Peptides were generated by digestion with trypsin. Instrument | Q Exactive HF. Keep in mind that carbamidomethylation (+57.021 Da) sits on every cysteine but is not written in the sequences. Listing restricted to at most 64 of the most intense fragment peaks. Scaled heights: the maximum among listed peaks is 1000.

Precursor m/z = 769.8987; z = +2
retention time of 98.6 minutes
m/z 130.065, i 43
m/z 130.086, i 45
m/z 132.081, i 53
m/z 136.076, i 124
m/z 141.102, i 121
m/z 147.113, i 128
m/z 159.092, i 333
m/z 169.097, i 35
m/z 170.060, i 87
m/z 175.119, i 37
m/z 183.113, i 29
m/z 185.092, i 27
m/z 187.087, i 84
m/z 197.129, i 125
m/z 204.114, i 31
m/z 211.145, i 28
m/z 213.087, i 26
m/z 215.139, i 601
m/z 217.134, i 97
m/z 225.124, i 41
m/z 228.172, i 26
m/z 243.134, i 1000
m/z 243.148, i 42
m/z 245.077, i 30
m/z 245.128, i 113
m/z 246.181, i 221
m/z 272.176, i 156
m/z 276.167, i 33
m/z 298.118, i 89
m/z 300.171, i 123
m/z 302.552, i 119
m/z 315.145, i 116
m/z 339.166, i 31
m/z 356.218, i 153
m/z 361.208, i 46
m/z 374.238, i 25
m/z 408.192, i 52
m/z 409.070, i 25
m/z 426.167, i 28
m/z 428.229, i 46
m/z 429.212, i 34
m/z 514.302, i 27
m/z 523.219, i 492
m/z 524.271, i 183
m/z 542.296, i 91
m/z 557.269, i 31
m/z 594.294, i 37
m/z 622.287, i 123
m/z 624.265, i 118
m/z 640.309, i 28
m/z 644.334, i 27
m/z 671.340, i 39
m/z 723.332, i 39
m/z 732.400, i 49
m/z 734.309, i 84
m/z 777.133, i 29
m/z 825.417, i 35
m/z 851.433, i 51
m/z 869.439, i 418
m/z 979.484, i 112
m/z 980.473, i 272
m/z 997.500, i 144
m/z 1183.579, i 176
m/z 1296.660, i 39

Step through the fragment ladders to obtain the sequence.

The precursor appears at m/z 769.8987 with charge 2+; its neutral mass is 1537.783 Da.

The y ladder begins at 19.018 (water plus a proton) and is read from the C-terminus:
y1 147.113: +128.095 = K
y2 246.181: +99.068 = V
y3 361.208: +115.027 = D
y4 524.271: +163.063 = Y
y5 671.340: +147.069 = F
y7 869.439: +198.099 = maybe P + T; order not shown
y8 997.500: +128.061 = Q
y9 1183.579: +186.079 = W
y10 1296.660: +113.081 = L/I
Whole peptide (MH+) minus the last y ion: 242.13 = maybe E + L/I, or K + N; order not shown

b ladder as read from the N-terminus, with a proton (1.007) as the base:
b2 243.134: +242.127 = maybe E + L/I, or K + N; order not shown
b3 356.218: +113.084 = L/I
b4 542.296: +186.078 = W

What the steps support is <gap 242.127>LWQ<gap 198.099>FYDVK; they leave the rest open. L = Leu or Ile.

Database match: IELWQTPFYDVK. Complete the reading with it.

- IE: calculated 242.127, observed 242.127
- TP: calculated 198.100, observed 198.099
Whole peptide: calculated 1537.782 Da, measured 1537.783.

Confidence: 99%
Fragment annotation: y1 +K (147.113), y2 +V (246.181), y3 +D (361.208), y4 +Y (524.271), y5 +F (671.340), y7 +TP (869.439), y8 +Q (997.500), y9 +W (1183.579), y10 +L (1296.660), b2 +IE (243.134), b3 +L (356.218), b4 +W (542.296), y1-NH3 (130.086), y2-H2O (228.172), y8-H2O (979.484), y8-NH3 (980.473), b2-H2O (225.124), b7-NH3 (851.433), a2 (215.139), a4 (514.302), int PF-CO (217.134), int PF (245.128), int LW-CO (272.176), int LW (300.171), int WQ (315.145), int PFY (408.192), int FYD (426.167), int LWQ (428.229), int ELW (429.212), int PFYD (523.219), int ELWQ (557.269), int PFYDV (622.287), immonium Y (136.076), immonium W (159.092)